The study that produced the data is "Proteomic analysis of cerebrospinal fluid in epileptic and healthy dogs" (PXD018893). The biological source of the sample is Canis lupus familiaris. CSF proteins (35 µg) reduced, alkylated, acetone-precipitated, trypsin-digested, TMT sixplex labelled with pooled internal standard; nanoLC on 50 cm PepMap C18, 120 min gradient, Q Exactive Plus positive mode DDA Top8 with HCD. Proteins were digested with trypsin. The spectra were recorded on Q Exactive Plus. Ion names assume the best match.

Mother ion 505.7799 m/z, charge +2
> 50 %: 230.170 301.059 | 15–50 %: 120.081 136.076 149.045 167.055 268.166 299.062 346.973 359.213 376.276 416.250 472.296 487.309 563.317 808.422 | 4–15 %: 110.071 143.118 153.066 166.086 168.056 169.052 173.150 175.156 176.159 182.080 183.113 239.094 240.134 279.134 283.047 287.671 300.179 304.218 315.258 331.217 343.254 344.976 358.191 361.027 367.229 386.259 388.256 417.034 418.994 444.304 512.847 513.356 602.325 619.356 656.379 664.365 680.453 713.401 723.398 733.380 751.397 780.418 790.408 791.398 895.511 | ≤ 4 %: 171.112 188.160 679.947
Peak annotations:
whole tag: 230.170
F immonium: 120.081
b5: 808.422
b1: 416.250
b2: 563.317
b4: 751.397
b3: 664.365
b5-H2O: 790.408
a1: 388.256
b4-H2O: 733.380
a4: 723.398
Suggested sequence: [TMT6plex]-WFTSGLA (95%)
Elemental formula: C46[13C]4H72N9[15N]O12
Precursor mass error: +1.7 ppm
Cleavages seen: 5 of 6
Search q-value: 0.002
Precursor neutral mass: 1009.545 Da
Termini: one end was not made by the enzyme
Order not fixed by the main ion series: L6-A7